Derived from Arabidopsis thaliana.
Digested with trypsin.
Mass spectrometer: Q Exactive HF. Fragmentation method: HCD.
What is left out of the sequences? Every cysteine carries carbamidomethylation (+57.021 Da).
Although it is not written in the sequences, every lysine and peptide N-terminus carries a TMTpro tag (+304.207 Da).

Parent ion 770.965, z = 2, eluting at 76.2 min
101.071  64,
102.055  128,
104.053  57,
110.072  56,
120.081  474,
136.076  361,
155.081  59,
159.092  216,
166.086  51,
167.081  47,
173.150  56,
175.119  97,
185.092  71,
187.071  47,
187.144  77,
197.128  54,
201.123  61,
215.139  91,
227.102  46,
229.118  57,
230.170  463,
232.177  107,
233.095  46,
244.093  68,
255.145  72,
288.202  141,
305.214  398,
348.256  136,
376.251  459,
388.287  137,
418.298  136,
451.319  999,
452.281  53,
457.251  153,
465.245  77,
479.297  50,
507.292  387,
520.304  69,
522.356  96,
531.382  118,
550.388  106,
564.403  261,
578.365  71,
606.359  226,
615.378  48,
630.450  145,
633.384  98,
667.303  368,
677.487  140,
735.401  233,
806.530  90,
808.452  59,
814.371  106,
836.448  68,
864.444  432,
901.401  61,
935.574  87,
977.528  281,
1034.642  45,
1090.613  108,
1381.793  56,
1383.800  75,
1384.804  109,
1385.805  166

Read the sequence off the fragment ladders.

The uncharged mass of the precursor at m/z 770.965 (2+) is 1539.915 Da.

y series read C-terminus first; origin at water plus a proton (19.018):
y1 451.319: +432.301 = K(+304.21)
y2 564.403: +113.084 = L/I
y3 677.487: +113.084 = L/I
y4 806.530: +129.043 = E
y5 935.574: +129.044 = E
y6 1034.642: +99.068 = V
From the final y ion to the whole peptide (MH+): 506.28 = possibly A + M, or D + S, after taking off the terminal +304.21

b series from the N-terminal end, starting value H+ (1.007):
b1 376.251: +375.244 = A with the terminal +304.21
b2 507.292: +131.041 = M
b3 606.359: +99.067 = V
b4 735.401: +129.042 = E
b5 864.444: +129.043 = E
b6 977.528: +113.084 = L/I
b7 1090.613: +113.085 = L/I
Step from the last b ion to MH+ less water: 432.30 = K(+304.21)

Spectrum assigned to AMVEELLK (calc. 1539.919 Da). The steps do not tell L from I, so the letters chosen there are not shown by the ladders.

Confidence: almost certain, 99%
Fragment annotation: 451.319 -> y1 +K; 564.403 -> y2 +L; 677.487 -> y3 +L; 806.530 -> y4 +E; 935.574 -> y5 +E; 1034.642 -> y6 +V; 376.251 -> b1 +A; 507.292 -> b2 +M; 606.359 -> b3 +V; 735.401 -> b4 +E; 864.444 -> b5 +E; 977.528 -> b6 +L; 1090.613 -> b7 +L; 348.256 -> a1; 479.297 -> a2; 578.365 -> a3; 836.448 -> a5; 201.123 -> internal-VE-CO; 229.118 -> internal-VE; 102.055 -> immonium E; 104.053 -> immonium M; 305.214 -> intact tag